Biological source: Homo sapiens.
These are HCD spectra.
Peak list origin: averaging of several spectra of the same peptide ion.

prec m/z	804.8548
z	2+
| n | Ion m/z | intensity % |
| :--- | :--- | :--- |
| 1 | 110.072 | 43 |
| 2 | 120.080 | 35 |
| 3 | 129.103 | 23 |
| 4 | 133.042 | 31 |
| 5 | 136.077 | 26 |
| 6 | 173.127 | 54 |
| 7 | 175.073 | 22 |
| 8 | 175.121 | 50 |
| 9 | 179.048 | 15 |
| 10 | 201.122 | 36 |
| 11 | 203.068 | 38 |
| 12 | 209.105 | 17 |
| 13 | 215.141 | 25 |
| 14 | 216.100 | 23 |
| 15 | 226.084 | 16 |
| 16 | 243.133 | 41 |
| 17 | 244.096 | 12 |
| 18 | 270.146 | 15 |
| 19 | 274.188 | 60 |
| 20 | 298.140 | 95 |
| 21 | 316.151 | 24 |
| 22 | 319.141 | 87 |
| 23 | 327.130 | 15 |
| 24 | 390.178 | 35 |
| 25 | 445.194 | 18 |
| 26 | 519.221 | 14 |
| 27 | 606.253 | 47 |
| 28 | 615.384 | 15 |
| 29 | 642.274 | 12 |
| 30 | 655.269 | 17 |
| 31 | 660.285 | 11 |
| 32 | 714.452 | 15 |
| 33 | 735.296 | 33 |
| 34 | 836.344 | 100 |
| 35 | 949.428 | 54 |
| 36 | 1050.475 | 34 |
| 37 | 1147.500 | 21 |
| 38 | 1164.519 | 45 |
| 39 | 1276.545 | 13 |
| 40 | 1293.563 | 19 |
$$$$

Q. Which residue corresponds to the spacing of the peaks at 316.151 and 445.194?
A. Difference 129.043, in line with glutamate (E) (residue mass 129.043).

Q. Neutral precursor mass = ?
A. (m/z − 1.00728) × 2 = 1607.695 Da.

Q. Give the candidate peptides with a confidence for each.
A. DSLENTLTESEAHY
Probability correct: 0.99

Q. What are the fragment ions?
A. 110.072 -> immonium H, 136.077 -> immonium Y, 173.127 -> int(SL-28), 175.073 -> a2, 201.122 -> int(SL), 203.068 -> b2, 209.105 -> int(AH), 215.141 -> int(TL), 216.100 -> int(NT), 226.084 -> int(EN-18), 243.133 -> int(LE), 244.096 -> int(EN), 298.140 -> b3-18, 316.151 -> b3, 319.141 -> y2, 390.178 -> y3, 445.194 -> b4, 519.221 -> y4, 606.253 -> y5, 642.274 -> b6-18, 660.285 -> b6, 735.296 -> y6, 836.344 -> y7, 949.428 -> y8, 1050.475 -> y9, 1147.500 -> y10-17, 1164.519 -> y10, 1276.545 -> y11-17, 1293.563 -> y11

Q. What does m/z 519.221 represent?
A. At m/z 519.221: y4, corresponding to the last 4 residues (EAHY), charge 1+.

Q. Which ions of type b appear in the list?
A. b2, b3, b4 and b6.

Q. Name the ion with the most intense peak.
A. The peak at m/z 836.344 belongs to y7, i.e. the last 7 residues (TESEAHY), charge 1+.